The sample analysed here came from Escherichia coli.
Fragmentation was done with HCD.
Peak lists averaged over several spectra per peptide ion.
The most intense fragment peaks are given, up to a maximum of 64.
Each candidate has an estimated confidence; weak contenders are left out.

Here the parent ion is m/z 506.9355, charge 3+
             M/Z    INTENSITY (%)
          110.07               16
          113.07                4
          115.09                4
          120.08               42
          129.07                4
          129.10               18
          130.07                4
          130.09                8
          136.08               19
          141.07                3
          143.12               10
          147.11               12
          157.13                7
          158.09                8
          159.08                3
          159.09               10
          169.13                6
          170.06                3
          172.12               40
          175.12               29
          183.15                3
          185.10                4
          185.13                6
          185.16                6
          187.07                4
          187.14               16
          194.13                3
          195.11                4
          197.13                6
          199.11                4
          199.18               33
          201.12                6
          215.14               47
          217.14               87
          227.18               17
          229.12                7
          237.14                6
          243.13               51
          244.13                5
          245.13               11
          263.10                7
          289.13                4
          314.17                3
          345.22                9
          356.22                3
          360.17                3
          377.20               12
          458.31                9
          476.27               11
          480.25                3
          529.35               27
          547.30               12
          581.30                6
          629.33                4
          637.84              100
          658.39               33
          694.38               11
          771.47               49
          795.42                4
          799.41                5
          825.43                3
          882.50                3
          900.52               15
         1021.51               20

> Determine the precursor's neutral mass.
Multiplying (m/z − 1.00728) by 3 gives a neutral mass of 1517.785 Da.

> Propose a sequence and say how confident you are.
{"MLPRPETFAVAMR": "99%"}

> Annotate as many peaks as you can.
  175.12 y1
  377.20 y3
  476.27 y4
  547.30 y5
  694.38 y6
  795.42 y7
  1021.51 y9
  637.84 y11++
  245.13 b2
  825.43 b7
  158.09 y1-NH3
  289.13 y2-NH3
  360.17 y3-NH3
  629.33 y11-NH3++
  217.14 a2
  480.25 int(PRPE)
  581.30 int(PRPET)
  120.08 imm(F)

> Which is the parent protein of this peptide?
3-mercaptopyruvate sulfurtransferase (sseA, P31142), residues 68 to 80.